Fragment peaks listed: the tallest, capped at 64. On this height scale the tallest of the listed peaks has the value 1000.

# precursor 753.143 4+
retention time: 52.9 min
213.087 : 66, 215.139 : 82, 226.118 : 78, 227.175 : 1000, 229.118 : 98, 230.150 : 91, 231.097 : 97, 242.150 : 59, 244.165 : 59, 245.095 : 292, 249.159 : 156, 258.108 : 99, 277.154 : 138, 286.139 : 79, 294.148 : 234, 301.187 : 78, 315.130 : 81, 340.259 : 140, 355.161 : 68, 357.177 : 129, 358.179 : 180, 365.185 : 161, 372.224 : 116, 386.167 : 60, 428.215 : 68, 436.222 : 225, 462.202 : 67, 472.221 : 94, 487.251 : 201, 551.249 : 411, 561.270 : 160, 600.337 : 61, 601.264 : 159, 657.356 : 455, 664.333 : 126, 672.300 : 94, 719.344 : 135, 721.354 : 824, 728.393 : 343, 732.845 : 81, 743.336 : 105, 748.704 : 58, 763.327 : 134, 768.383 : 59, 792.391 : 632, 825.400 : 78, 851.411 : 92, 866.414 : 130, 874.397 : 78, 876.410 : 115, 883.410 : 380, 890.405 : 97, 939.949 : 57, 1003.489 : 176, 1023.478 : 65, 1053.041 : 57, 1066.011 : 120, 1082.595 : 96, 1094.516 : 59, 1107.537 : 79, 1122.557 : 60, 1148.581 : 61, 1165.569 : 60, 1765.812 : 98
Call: ILIPM(diox)INEAAFIKMEGVSDIAGIDAAM(ox)K
Certainty: 30%
Close rivals: ILIPMINEAAFIKM(diox)EGVSDIAGIDAAM(ox)K (prob. 10%)
The fragments leave the site open.
Measured neutral mass: 3008.543 Da
Peak assignments for the leading candidate:
- 294.148: y2 +M(ox)K
- 365.185: y3 +A
- 436.222: y4 +A
- 551.249: y5 +D
- 664.333: y6 +I
- 721.354: y7 +G
- 792.391: y8 +A
- 1107.537: y11 +SDI
- 227.175: b2 +IL
- 340.259: b3 +I
- 600.337: b5 +PM(diox)
- 1053.041: b19^2+
- 230.150: y2-CH4SO
- 301.187: y3-CH4SO
- 372.224: y4-CH4SO
- 487.251: y5-CH4SO
- 657.356: y7-CH4SO
- 728.393: y8-CH4SO
- 229.118: int(DI)
- 242.150: int(IAG)
- 258.108: int(DAA)
- 286.139: int(EGV)
- 315.130: int(NEA)
- 357.177: int(INE)
- 386.167: int(NEAA)
- 428.215: int(INEA)

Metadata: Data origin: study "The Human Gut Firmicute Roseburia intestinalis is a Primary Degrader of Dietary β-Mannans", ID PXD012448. The sample was prepared from Roseburia intestinalis L1-82. The sample: strain: L1-82; genome: PRJNA30005; medium: YCFA with 0.5% glucose; time: mid-exponential phase. Digestion: trypsin. Data were collected with HCD fragmentation on Q Exactive.